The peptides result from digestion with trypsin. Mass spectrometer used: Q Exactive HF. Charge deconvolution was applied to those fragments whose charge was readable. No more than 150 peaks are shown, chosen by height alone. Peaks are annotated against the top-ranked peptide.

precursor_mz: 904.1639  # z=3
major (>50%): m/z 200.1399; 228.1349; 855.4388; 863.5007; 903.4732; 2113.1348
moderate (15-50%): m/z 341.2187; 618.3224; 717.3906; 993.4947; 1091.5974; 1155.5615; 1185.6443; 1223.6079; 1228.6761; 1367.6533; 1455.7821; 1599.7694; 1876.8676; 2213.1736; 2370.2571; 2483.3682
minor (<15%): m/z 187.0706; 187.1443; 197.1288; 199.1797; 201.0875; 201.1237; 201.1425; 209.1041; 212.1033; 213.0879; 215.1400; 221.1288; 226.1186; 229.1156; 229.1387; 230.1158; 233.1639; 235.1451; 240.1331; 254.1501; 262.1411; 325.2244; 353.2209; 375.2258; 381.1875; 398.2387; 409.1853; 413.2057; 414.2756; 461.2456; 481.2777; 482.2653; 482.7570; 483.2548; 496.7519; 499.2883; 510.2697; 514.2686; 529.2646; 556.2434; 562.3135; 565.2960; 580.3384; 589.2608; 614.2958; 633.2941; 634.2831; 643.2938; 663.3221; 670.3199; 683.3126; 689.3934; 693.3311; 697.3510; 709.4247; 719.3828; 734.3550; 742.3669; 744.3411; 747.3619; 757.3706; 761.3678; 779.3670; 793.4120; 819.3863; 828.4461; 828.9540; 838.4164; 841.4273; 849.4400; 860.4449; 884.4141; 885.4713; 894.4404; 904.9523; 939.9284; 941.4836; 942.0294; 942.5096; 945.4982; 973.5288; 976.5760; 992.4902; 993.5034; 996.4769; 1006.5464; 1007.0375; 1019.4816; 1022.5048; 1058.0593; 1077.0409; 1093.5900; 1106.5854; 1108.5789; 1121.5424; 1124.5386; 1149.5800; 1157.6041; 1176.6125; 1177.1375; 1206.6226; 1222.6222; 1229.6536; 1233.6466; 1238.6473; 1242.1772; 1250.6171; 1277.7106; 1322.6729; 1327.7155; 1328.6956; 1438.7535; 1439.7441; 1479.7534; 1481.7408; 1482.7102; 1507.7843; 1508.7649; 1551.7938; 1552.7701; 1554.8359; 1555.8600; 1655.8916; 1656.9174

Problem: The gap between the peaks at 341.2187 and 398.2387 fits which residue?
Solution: The gap is 57.0200, which matches glycine (G), residue mass 57.0215.

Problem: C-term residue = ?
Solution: Lysine (K).

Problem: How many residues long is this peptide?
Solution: 26 residues long.

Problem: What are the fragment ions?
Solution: 414.28 y4, 709.42 y7 +PPT, 863.50 y9 +PG, 976.58 y10 +I, 1091.60 y11 +D, 1228.68 y12 +H, 1327.72 y13 +V, 1455.78 y14 +Q, 1554.84 y15 +V, 1655.89 y16 +T, 942.03 y18^2 +NI, 1006.55 y19^2 +E, 2113.13 y20 +T, 1106.59 y21^2 +V, 2370.26 y23 +GT, 1185.64 y23^2, 2483.37 y24 +L, 1242.18 y24^2, 228.13 b2 +NI, 341.22 b3 +L, 398.24 b4 +G, 499.29 b5 +T, 828.45 b8 +VTE, 1438.75 y14-NH3, 719.38 y14-H2O^2, 1176.61 y23-H2O^2, 1177.14 y23-NH3^2, 1233.65 y24-NH3^2, 481.28 b5-H2O, 482.27 b5-NH3, 580.34 b6-H2O, 1238.65 b12-NH3, 200.14 a2, 187.14 int IT-CO, 197.13 int IT-H2O, 201.12 int TV, 215.14 int IT, 201.14 a2 M+1, 229.14 b2 M+1

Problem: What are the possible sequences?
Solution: NILGTVTENITVQVHDIPGPPTGPIK (99%)

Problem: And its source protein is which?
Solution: Titin isoform X1 (ttn.2, A0AC58GHF7), residues 19841 to 19866.

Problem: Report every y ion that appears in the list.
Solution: y4, y7, y9, y10, y11, y12, y13, y14, y15, y16, y18, y19, y20, y21, y23 and y24.